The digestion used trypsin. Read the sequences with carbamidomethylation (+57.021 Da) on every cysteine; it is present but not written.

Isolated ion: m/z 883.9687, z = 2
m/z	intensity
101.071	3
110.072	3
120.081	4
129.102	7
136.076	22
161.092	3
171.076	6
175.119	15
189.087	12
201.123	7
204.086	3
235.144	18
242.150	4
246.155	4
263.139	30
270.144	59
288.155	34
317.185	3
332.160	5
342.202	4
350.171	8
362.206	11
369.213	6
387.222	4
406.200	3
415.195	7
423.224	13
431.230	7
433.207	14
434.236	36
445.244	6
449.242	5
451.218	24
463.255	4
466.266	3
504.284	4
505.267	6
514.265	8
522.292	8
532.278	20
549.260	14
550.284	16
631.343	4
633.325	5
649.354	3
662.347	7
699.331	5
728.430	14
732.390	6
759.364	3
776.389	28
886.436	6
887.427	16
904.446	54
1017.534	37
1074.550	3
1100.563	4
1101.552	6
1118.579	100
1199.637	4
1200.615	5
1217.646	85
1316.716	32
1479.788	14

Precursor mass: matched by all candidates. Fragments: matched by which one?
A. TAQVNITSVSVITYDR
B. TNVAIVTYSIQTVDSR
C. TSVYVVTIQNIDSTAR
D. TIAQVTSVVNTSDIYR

Choice C, TSVYVVTIQNIDSTAR. b and y ion matches: 2 for A, 1 for B, 17 for C and 1 for D.

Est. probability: 99%
Annotated peaks: 101.071 -> Imm-Q | 136.076 -> Imm-Y | 161.092 -> a2 | 171.076 -> b2-H2O | 175.119 -> y1 | 189.087 -> b2 | 201.123 -> internal VT | 235.144 -> internal VY-CO | 242.150 -> internal IQ | 246.155 -> y2 | 263.139 -> internal VY | 270.144 -> b3-H2O | 288.155 -> b3 | 332.160 -> internal SVY-H2O | 350.171 -> internal SVY | 362.206 -> internal VYV | 423.224 -> a4 | 433.207 -> b4-H2O | 434.236 -> y4 | 449.242 -> internal SVYV | 451.218 -> b4 | 463.255 -> internal YVVT | 522.292 -> a5 | 532.278 -> b5-H2O | 549.260 -> y5 | 550.284 -> b5 | 631.343 -> b6-H2O | 649.354 -> b6 | 662.347 -> y6 | 732.390 -> b7-H2O | 759.364 -> y7-NH3 | 776.389 -> y7 | 886.436 -> y8-H2O | 887.427 -> y8-NH3 | 904.446 -> y8 | 1017.534 -> y9 | 1100.563 -> y10-H2O | 1101.552 -> y10-NH3 | 1118.579 -> y10 | 1199.637 -> y11-H2O | 1200.615 -> y11-NH3 | 1217.646 -> y11 | 1316.716 -> y12 | 1479.788 -> y13